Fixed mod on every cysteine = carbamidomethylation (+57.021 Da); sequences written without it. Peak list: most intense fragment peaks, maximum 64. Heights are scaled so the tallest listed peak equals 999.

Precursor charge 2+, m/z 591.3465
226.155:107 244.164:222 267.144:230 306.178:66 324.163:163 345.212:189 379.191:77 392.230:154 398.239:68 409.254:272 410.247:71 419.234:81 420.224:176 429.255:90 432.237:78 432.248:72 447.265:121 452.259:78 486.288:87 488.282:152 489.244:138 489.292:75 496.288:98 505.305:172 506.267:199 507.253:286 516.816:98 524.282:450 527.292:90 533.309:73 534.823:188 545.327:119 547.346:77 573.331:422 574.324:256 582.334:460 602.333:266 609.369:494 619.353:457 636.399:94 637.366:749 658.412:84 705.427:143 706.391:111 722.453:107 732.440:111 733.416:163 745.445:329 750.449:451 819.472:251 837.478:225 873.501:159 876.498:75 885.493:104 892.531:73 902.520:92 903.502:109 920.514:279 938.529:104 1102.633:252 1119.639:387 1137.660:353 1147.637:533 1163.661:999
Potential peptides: unknown

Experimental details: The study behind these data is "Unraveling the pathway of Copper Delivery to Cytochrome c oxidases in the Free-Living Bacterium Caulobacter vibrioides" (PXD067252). Origin (species): Caulobacter vibrioides NA1000. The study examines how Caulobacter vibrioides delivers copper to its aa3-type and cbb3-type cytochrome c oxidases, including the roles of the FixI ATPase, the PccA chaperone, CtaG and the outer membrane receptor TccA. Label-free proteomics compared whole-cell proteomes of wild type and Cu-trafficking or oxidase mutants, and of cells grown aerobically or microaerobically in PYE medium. The protease here was trypsin. Note that the instrument was timsTOF Pro.